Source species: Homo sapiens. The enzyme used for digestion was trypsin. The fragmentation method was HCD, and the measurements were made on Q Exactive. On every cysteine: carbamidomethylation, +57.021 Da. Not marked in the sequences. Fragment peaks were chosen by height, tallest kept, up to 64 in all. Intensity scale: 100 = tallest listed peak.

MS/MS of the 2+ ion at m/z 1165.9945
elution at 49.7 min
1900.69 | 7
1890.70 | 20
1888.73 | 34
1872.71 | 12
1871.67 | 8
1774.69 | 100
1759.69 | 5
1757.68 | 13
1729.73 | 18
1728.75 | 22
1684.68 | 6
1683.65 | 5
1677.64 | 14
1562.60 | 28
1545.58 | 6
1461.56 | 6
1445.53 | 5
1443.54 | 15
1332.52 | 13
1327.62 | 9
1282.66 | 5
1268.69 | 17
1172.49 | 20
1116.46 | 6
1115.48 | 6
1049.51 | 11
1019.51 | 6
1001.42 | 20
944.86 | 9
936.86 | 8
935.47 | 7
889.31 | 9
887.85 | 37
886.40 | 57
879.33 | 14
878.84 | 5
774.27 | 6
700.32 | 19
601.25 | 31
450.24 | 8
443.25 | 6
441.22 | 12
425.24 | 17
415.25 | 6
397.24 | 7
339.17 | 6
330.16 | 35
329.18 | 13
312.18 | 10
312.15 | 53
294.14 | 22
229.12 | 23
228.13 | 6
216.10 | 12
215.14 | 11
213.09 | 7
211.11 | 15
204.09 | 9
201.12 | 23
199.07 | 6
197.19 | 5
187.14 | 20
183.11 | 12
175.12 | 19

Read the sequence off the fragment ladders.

Precursor at m/z 1165.9945 and 2+, hence neutral mass 2329.974 Da.

y series, reading in from the C-terminus, initial value water plus a proton (19.018):
y1 175.12: +156.10 = R
y2 312.18: +137.06 = H
y3 441.22: +129.04 = E
y4 601.25: +160.03 = C(+57.02)
y5 700.32: +99.07 = V
y6 886.40: +186.08 = W
y7 1001.42: +115.02 = D
y8 1115.48: +114.06 = N
y9 1172.49: +57.01 = G
y10 1332.52: +160.03 = C(+57.02)
y11 1461.56: +129.04 = perhaps E
y12 1562.60: +101.04 = T
y13 1677.64: +115.04 = D
y14 1774.69: +97.05 = P
y15 1888.73: +114.04 = N
Last y -> MH+ (whole peptide): 442.25 = an unread stretch

The b ions, taken from the N-terminus, build up from a proton (1.007):
b2 229.12: +228.11 = tentatively D + L/I, or E + V, or M + P, order unknown
b3 330.16: +101.04 = T
b4 443.25: +113.09 = L/I

Combined: [228.11]TLNPDT[129.04]CGNDWVCEHR. These steps give only the mass of each gap. Mass does not tell L from I, so L stands for either.

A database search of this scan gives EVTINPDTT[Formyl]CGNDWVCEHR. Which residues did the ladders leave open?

The gap of 228.11 is EV, calculated 228.111.
The gap of 129.04 is T[Formyl], calculated 129.043.
Whole peptide: calculated 2329.969 Da, measured 2329.974.

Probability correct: 85%
Explained peaks: 175.12 y1 | 187.14 int. TI-CO | 201.12 a2 | 211.11 b2-H2O | 213.09 int. PD | 215.14 int. TI | 228.13 int. IN | 229.12 b2 | 312.15 b3-H2O | 312.18 y2 | 329.18 int. TIN | 330.16 b3 | 415.25 a4 | 425.24 b4-H2O | 441.22 y3 | 443.25 b4 | 601.25 y4 | 700.32 y5 | 878.84 y14-H2O 2+ | 879.33 y14-NH3 2+ | 886.40 y6 | 887.85 y14 2+ | 944.86 y15 2+ | 1001.42 y7 | 1115.48 y8 | 1172.49 y9 | 1332.52 y10 | 1443.54 y11-H2O | 1461.56 y11 | 1545.58 y12-NH3 | 1562.60 y12 | 1677.64 y13 | 1757.68 y14-NH3 | 1774.69 y14 | 1871.67 y15-NH3 | 1888.73 y15